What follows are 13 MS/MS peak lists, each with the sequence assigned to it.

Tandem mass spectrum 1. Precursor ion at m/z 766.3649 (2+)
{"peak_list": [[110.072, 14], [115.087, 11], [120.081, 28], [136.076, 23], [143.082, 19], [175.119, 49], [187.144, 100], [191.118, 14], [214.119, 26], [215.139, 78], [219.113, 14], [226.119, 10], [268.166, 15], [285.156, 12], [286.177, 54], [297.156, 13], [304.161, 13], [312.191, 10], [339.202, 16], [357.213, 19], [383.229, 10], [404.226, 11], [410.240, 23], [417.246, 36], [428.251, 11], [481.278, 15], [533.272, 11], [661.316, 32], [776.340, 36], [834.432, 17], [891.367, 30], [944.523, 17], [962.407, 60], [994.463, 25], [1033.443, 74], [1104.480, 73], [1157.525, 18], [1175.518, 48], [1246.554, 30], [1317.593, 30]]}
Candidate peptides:
1) TLAAAAAADDEDLER [99%]
Cleavage: one end was not made by the enzyme; Order not fixed by the main ion series: T1-L2, E11-D12
Fragment annotation: 187.144: a2, 215.139: b2, 1033.443: y9, 1104.480: y10, 962.407: y8, 286.177: b3, 175.119: y1, 1175.518: y11, 417.246: y3, 776.340: y6, 661.316: y5, 1246.554: y12, 1317.593: y13, 891.367: y7, 214.119: int(AAA), 410.240: b5-H2O, 143.082: int(AA), 357.213: b4, 339.202: b4-H2O, 481.278: b6-H2O, 268.166: b3-H2O, 304.161: y2, 285.156: int(AAAA), 428.251: b5, 115.087: int(AA-CO)

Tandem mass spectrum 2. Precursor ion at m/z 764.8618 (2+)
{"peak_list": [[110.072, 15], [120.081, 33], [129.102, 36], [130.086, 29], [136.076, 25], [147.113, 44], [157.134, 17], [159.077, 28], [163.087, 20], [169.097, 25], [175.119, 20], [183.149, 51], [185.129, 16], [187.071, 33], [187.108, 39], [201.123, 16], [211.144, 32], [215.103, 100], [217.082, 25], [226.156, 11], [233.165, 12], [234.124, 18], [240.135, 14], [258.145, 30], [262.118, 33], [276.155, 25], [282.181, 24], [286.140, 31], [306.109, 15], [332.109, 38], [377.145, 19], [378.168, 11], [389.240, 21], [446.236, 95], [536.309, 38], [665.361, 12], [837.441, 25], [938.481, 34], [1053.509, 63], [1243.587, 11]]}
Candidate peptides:
1) VDAW[Trp->Kynurenin]DTATEFLEK [90%]
Order not fixed by the main ion series: V1-D2, A7-E9
Fragment annotation: 215.103: b2, 1053.509: y9, 147.113: y1, 187.108: a2, 536.309: y4, 129.102: y1-H2O, 938.481: y8, 187.071: int(DA), 262.118: int(AW[Trp->Kynurenin]), 120.081: F immonium, 286.140: b3, 258.145: a3, 130.086: y1-NH3, 159.077: int(DA-CO), 217.082: int(DT), 276.155: y2, 837.441: y7, 389.240: y3, 377.145: int(DAW[Trp->Kynurenin]), 234.124: int(AW[Trp->Kynurenin]-CO), 306.109: int(W[Trp->Kynurenin]D), 1243.587: y10, 378.168: int(TEF)

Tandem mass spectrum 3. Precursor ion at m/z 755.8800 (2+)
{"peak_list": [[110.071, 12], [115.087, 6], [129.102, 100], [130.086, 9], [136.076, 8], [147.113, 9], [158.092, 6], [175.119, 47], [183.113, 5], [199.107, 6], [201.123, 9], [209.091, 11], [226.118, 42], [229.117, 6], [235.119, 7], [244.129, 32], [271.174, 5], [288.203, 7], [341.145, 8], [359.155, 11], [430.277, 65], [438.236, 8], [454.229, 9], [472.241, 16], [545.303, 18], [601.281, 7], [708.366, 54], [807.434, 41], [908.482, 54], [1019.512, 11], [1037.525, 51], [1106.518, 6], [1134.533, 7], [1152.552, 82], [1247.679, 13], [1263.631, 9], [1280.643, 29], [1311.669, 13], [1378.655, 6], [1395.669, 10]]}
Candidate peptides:
1) IDKDETVYDAALR at M+2 [90%]
Order not fixed by the main ion series: none
Fragment annotation: 1152.552: y10, 430.277: y4, 708.366: y6, 908.482: y8, 1037.525: y9, 175.119: y1, 807.434: y7, 244.129: int(DK), 1280.643: y11, 545.303: y5, 472.241: b4, 359.155: int(DKD), 1019.512: y9-H2O, 1395.669: y12, 454.229: b4-H2O, 201.123: a2, 1263.631: y11-NH3, 136.076: Y immonium, 288.203: y2, 1134.533: y10-H2O, 601.281: b5, 158.092: y1-NH3, 1378.655: y12-NH3, 229.117: b2, 271.174: y2-NH3

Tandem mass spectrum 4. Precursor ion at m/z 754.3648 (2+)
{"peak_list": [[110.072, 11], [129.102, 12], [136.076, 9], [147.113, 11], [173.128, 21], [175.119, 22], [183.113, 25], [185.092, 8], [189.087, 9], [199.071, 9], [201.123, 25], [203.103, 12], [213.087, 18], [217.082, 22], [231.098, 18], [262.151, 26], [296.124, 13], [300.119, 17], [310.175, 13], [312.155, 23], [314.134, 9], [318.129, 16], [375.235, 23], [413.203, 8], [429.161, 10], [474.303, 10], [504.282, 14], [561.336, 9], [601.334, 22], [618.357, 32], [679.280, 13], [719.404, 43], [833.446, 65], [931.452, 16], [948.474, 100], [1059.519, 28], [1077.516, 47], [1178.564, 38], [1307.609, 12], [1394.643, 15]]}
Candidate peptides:
1) ISETEN[Deamidated]NTGSVLSR [95%]
Protein's organism: Spodoptera frugiperda; Order not fixed by the main ion series: none
Fragment annotation: 948.474: y9, 833.446: y8, 1077.516: y10, 719.404: y7, 1178.564: y11, 618.357: y6, 262.151: y2, 183.113: b2-H2O, 201.123: b2, 312.155: b3-H2O, 375.235: y3, 217.082: int(SE), 601.334: y6-NH3, 175.119: y1, 173.128: a2, 231.098: int(ET), 213.087: int(ET-H2O), 300.119: int(SET-H2O), 318.129: int(SET), 931.452: y9-NH3, 1394.643: y13, 203.103: int(ET-CO), 1307.609: y12, 474.303: y4, 189.087: int(SE-CO), 199.071: int(SE-H2O), 561.336: y5, 413.203: b4-H2O

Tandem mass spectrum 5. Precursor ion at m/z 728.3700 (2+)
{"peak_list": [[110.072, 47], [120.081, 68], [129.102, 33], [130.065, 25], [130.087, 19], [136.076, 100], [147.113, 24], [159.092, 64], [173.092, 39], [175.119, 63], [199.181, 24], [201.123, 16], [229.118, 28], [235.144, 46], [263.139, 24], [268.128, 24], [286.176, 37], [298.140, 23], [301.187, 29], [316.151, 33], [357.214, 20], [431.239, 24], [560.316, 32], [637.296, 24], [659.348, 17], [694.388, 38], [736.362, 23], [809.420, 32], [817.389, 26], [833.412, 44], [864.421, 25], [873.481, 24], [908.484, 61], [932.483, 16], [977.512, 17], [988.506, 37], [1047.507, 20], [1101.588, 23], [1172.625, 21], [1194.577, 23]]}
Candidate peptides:
1) LDSMVVDTAAYIR at M+2 [90%]
Order not fixed by the main ion series: L1-D2, M4-V5, T8-I12
Fragment annotation: 136.076: Y immonium, 175.119: y1, 908.484: y8, 694.388: y6, 316.151: b3, 809.420: y7, 229.118: b2, 298.140: b3-H2O, 201.123: a2

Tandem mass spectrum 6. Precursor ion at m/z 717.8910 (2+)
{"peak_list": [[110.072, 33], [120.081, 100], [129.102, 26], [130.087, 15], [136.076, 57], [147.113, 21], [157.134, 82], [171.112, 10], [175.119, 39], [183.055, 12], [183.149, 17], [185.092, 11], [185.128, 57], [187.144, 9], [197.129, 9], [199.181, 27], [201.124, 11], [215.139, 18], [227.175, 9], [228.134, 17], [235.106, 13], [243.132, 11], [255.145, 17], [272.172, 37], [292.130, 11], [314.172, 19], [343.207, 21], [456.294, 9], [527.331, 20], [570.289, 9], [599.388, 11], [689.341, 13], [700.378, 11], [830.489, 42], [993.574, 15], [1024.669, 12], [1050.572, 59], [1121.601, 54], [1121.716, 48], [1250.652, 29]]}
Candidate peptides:
1) ALEAGYLW[Trp->Kynurenin]ALAPR [90%]
Protein's organism: Spodoptera frugiperda; Order not fixed by the main ion series: A1-L2, G5-Y6, L7-W8
Fragment annotation: 157.134: a2, 1050.572: y9, 136.076: Y immonium, 185.128: b2, 1121.601: y10, 830.489: y7, 175.119: y1, 272.172: y2, 1250.652: y11, 343.207: y3, 527.331: y5, 314.172: b3, 215.139: int(LE-CO), 255.145: y2-NH3, 243.132: int(LE), 292.130: int(AGY), 456.294: y4

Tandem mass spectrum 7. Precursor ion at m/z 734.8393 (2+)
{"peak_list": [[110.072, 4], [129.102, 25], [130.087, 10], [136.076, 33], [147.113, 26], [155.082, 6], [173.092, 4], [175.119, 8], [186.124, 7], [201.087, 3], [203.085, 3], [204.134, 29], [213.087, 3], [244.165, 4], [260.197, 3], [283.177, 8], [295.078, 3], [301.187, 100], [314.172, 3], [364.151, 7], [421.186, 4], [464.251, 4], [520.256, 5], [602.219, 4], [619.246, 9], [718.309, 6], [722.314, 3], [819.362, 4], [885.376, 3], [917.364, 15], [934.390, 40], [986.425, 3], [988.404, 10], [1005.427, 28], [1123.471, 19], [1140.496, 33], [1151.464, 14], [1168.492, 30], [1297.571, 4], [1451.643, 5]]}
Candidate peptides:
1) W[Dioxidation]REDVTDAYPGK [85%]
2) something else [15%]
Order not fixed by the main ion series: W1-D4
Fragment annotation: 301.187: y3, 934.390: b7, 1140.496: a9, 136.076: Y immonium, 1168.492: b9, 204.134: y2, 1005.427: b8, 147.113: y1, 129.102: y1-H2O, 917.364: b7-NH3, 1151.464: b9-NH3, 130.087: y1-NH3, 988.404: b8-NH3, 619.246: b4, 283.177: y3-H2O, 186.124: y2-H2O, 155.082: int(PG), 718.309: b5, 464.251: y4, 602.219: b4-NH3, 819.362: b6

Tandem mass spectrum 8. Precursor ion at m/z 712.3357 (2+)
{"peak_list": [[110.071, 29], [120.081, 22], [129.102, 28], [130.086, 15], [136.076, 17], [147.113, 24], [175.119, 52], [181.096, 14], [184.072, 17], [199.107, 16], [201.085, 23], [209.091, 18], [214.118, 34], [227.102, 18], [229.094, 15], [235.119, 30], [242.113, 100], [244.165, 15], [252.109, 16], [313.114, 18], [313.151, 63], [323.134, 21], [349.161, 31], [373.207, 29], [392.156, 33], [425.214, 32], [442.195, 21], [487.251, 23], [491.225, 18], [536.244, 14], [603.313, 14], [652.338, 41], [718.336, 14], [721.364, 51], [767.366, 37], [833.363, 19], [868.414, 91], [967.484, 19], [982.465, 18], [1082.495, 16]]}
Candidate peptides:
1) [Formyl]-NVAEFNPHNPEK [85%]
2) something else [15%]
Order not fixed by the main ion series: N1-V2, F5-N6, P7-H8, P10-E11
Fragment annotation: 242.113: b2, 313.151: b3, 721.364: y6, 214.118: a2, 349.161: int(NPH), 110.071: H immonium, 373.207: y3, 129.102: y1-H2O, 147.113: y1, 487.251: y4, 120.081: F immonium, 442.195: b4, 982.465: y8, 130.086: y1-NH3

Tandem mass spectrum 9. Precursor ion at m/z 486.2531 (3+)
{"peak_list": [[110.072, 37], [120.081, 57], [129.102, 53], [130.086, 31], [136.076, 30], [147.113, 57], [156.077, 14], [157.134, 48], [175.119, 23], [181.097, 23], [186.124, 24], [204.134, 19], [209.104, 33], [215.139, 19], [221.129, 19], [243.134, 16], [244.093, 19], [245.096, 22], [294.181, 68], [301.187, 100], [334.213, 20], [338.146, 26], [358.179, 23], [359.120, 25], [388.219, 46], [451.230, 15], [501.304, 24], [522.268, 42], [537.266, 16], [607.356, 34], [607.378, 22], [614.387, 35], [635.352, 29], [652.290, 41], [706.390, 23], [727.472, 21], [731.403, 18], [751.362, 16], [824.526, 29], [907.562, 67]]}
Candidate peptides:
1) ALAHEIAVDQDFK [99%]
Protein's organism: Spodoptera frugiperda; Cleavage: one end was not made by the enzyme; Order not fixed by the main ion series: A1-E5, Q10-D11
Fragment annotation: 294.181: y2, 147.113: y1, 120.081: F immonium, 129.102: y1-H2O, 157.134: a2, 522.268: b5, 652.290: y5, 110.072: H immonium, 607.356: a6, 130.086: y1-NH3, 635.352: b6, 338.146: int(AHE), 359.120: int(DQD), 706.390: b7, 537.266: y4, 751.362: y6, 451.230: int(LAHE)

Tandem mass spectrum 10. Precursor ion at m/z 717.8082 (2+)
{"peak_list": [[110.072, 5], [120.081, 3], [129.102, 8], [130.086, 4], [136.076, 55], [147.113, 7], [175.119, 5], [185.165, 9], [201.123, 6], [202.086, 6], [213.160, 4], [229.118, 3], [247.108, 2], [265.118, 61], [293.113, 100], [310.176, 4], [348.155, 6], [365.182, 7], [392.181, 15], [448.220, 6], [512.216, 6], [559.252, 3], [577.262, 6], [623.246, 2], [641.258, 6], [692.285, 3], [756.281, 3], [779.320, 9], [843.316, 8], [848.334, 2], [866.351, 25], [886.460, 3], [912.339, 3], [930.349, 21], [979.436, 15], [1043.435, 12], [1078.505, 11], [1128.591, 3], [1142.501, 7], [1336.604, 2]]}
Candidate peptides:
1) YEVLSSDEM[Oxidation]W[Dioxidation]K [90%]
Order not fixed by the main ion series: Y1-E2
Fragment annotation: 293.113: b2, 265.118: a2, 136.076: Y immonium, 866.351: y7-CH4SO, 930.349: y7, 979.436: y8-CH4SO, 392.181: b3, 1043.435: y8, 1078.505: y9-CH4SO, 779.320: y6-CH4SO, 185.165: int(VL-CO), 129.102: y1-H2O, 843.316: y6, 365.182: y2, 147.113: y1, 1142.501: y9, 448.220: y3-CH4SO, 577.262: y4-CH4SO, 201.123: int(LS), 641.258: y4, 348.155: y2-NH3, 512.216: y3, 213.160: int(VL), 130.086: y1-NH3, 756.281: y5, 692.285: y5-CH4SO, 229.118: int(EV), 912.339: y7-H2O, 623.246: y4-H2O

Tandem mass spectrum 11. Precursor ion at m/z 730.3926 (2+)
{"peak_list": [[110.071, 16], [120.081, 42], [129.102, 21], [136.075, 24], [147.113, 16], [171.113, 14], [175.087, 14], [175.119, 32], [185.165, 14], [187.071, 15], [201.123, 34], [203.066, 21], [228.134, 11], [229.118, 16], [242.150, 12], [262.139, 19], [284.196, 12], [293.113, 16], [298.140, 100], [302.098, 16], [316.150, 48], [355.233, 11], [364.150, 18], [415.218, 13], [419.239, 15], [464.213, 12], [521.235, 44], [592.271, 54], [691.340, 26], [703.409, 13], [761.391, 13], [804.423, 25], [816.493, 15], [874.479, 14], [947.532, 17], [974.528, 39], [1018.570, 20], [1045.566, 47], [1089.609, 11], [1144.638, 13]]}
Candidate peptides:
1) DSLVAGILVAGW[Oxidation]DK [90%]
Order not fixed by the main ion series: D1-S2, G6-I7
Fragment annotation: 298.140: b3-H2O, 592.271: y5, 316.150: b3, 1045.566: y10, 521.235: y4, 974.528: y9, 201.123: int(SL), 691.340: y6, 804.423: y7, 203.066: b2, 129.102: y1-H2O, 262.139: y2, 147.113: y1, 171.113: int(VA), 1144.638: y11, 415.218: b4, 284.196: int(LVA), 242.150: int(AGI), 464.213: y3, 355.233: int(AGIL), 228.134: int(VAG)

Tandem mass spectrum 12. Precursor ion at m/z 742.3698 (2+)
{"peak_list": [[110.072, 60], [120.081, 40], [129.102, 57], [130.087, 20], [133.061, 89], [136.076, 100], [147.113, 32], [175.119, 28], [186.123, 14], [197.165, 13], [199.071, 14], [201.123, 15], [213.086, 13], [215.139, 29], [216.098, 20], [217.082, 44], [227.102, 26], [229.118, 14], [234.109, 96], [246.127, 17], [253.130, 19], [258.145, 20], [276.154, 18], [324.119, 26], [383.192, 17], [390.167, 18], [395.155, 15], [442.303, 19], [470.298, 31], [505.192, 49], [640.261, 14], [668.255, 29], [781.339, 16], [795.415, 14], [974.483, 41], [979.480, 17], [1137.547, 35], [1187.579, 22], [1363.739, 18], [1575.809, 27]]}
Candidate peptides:
1) KVEIPEYDYITN [90%]
Cleavage: one end was not made by the enzyme; Order not fixed by the main ion series: K1-I4, P5-D8
Fragment annotation: 136.076: Y immonium, 234.109: y2, 133.061: y1, 505.192: int(PEYD), 217.082: y2-NH3, 974.483: b8, 1137.547: b9, 470.298: b4, 668.255: int(PEYDY), 216.098: y2-H2O, 442.303: a4, 390.167: int(PEY), 781.339: int(PEYDYI)

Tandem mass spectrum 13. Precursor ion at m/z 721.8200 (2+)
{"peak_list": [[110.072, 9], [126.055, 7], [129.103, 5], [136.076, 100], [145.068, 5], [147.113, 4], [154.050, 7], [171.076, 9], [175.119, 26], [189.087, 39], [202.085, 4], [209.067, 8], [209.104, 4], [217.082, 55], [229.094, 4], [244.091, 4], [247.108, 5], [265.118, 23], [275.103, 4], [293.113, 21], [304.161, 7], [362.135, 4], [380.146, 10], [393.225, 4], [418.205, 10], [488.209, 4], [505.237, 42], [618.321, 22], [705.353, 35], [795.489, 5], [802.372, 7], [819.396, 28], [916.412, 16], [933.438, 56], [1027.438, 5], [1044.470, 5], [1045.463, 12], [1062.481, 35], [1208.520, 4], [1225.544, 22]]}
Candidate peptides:
1) SEYENNSLSNER at M+1 [90%]
Order not fixed by the main ion series: S1-E2
Fragment annotation: 136.076: Y immonium, 933.438: y8, 217.082: b2, 505.237: y4, 189.087: a2, 705.353: y6, 1062.481: y9, 819.396: y7, 175.119: y1, 265.118: int(EY-CO), 618.321: y5, 1225.544: y10, 293.113: int(EY), 916.412: y8-NH3, 1045.463: y9-NH3, 380.146: b3, 418.205: y3, 304.161: y2, 802.372: y7-NH3, 1044.470: y9-H2O, 1208.520: y10-NH3, 229.094: int(NN), 275.103: int(EY-H2O), 488.209: y4-NH3, 362.135: b3-H2O, 244.091: int(EN)

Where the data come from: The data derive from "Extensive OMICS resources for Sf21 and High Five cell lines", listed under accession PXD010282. Species in the dataset: Spodoptera frugiperda and Trichoplusia ni. The digestion used trypsin. Fragments with a clear isotope pattern were recalculated as singly charged ions.